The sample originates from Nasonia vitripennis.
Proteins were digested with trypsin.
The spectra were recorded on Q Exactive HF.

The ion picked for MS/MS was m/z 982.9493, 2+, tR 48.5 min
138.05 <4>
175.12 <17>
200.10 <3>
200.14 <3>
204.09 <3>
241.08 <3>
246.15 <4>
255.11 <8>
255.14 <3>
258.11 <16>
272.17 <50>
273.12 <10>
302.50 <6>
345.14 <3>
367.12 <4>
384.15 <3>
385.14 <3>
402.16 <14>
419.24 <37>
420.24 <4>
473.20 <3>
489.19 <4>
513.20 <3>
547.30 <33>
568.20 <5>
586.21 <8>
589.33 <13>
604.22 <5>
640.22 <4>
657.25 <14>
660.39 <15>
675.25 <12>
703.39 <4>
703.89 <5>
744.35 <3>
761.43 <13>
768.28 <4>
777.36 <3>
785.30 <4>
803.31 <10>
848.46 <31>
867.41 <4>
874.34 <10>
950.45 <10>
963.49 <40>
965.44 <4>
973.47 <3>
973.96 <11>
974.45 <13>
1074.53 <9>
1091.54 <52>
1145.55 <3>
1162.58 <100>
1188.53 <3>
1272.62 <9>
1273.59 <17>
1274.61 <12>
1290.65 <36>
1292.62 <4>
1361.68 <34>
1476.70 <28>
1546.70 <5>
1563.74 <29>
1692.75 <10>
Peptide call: GSQESDAQAQDSTIQFPR - 0.99
Formula: C80H125N25O33; Calculated mass: 1963.8872 Da; Precursor error: -1.6 ppm; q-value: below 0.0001; Observed mass: 1963.884 Da; Stretches of unproven order: G1-Q3
Labelled peaks:
| m/z | ion |
|---|---|
| 1162.58 | y10 |
| 1091.54 | y9 |
| 272.17 | y2 |
| 963.49 | y8 |
| 419.24 | y3 |
| 1290.65 | y11 |
| 1361.68 | y12 |
| 547.30 | y4 |
| 848.46 | y7 |
| 1563.74 | y14 |
| 1476.70 | y13 |
| 175.12 | y1 |
| 258.11 | internal QE |
| 660.39 | y5 |
| 402.16 | b4 |
| 657.25 | b7-18 |
| 974.45 | prec-17^2 |
| 761.43 | y6 |
| 675.25 | b7 |
| 973.96 | prec-18^2 |
| 1692.75 | y15 |
| 273.12 | b3 |
| 803.31 | b8 |
| 874.34 | b9 |
| 1272.62 | y11-18 |
| 1074.53 | y9-17 |
| 255.11 | b3-18 |
| 586.21 | b6-18 |
| 604.22 | b6 |
| 1546.70 | y14-17 |
| 489.19 | b5 |
| 785.30 | b8-18 |
| 385.14 | b4-17 |
| 1145.55 | y10-17 |
| 200.10 | internal AQ |
| 384.15 | b4-18 |
| 255.14 | y2-17 |